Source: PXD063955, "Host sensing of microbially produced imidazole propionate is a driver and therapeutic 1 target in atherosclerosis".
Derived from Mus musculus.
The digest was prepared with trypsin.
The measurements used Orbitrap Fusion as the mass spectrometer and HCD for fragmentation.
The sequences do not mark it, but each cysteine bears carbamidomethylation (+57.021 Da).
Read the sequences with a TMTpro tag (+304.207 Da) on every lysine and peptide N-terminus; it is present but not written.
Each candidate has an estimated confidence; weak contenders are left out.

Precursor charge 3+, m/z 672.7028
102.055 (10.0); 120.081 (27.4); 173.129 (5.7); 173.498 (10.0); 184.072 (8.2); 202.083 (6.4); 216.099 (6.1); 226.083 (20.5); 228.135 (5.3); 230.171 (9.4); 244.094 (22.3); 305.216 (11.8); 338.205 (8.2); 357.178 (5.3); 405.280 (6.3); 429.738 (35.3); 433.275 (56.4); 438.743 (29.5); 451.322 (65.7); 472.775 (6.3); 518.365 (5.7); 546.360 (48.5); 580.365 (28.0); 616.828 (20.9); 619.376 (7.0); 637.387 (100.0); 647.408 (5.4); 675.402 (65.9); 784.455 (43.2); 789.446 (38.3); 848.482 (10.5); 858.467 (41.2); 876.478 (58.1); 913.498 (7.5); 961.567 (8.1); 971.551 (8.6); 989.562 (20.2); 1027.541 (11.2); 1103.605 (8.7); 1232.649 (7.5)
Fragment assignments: 102.055 immonium E; 120.081 immonium F; 184.072 int. NS-H2O; 202.083 int. NS; 216.099 int. EN-CO; 226.083 int. EN-H2O; 228.135 int. LN; 244.094 int. EN; 305.216 whole tag; 357.178 int. LEN; 405.280 a1+; 433.275 b1+; 451.322 y1+; 518.365 a2+; 546.360 b2+; 580.365 y2+; 619.376 y3-H2O+; 637.387 y3+; 647.408 a3+; 675.402 b3+; 784.455 y4+; 789.446 b4+; 848.482 a5+; 858.467 b5-H2O+; 876.478 b5+; 913.498 y5+; 961.567 a6+; 971.551 b6-H2O+; 989.562 b6+; 1027.541 y6+; 1103.605 b7+; 1232.649 b8+
Top candidate: QLENSLNEFGEK
Posterior probability: 99%
Could also be: nothing close
Bond coverage: 11 of 11
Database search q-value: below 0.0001
Protein: Threonine--tRNA ligase 1, cytoplasmic (Tars1, Q9D0R2)
Protein positions: 517-528
Taxon: Mus musculus
Measured neutral mass: 2015.087 Da
Residues the ladder does not order: none